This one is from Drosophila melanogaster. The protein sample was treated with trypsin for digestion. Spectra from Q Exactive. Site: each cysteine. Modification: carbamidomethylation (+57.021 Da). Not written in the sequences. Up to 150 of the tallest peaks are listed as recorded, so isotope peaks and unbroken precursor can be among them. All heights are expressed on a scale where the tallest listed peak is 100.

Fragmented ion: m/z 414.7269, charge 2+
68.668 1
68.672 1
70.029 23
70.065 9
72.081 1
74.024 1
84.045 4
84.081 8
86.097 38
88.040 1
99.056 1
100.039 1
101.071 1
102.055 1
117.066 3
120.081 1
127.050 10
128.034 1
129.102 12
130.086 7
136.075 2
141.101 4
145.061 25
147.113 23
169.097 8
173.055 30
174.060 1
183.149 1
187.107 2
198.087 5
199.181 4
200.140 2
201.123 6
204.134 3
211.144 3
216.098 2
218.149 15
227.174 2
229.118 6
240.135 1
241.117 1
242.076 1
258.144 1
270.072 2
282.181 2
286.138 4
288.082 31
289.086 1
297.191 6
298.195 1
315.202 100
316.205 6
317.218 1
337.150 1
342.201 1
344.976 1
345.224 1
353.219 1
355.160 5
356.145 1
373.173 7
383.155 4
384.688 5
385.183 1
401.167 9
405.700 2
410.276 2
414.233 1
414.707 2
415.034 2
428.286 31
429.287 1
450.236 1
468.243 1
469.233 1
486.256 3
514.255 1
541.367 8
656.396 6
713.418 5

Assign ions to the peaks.
imm. P (70.065), imm. K-17 (84.081), imm. L/I (86.097), a1 (88.040), y1-18 (129.102), y1-17 (130.086), internal PA-28 (141.101), a2 (145.061), y1 (147.113), internal PA (169.097), b2 (173.055), b2 iso1 (174.060), internal LP-28 (183.149), internal LL-28 (199.181), y2-18 (200.140), y2-17 (201.123), internal LP (211.144), y2 (218.149), internal LL (227.174), internal DL (229.118), b3-18 (270.072), internal LPA (282.181), internal GDL (286.138), b3 (288.082), b3 iso1 (289.086), y3-18 (297.191), y3-18 iso1 (298.195), y3 (315.202), y3 iso1 (316.205), internal DLL (342.201), a4 (373.173), b4-18 (383.155), b4 (401.167), y4-18 (410.276), y4 (428.286), y4 iso1 (429.287), a5 (486.256), b5 (514.255), y5 (541.367), y6 (656.396), y7 (713.418)

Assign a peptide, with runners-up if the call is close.
N[Deamidated]GDLLPAK [confident, 99%]

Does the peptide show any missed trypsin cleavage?
Missed cleavages: none.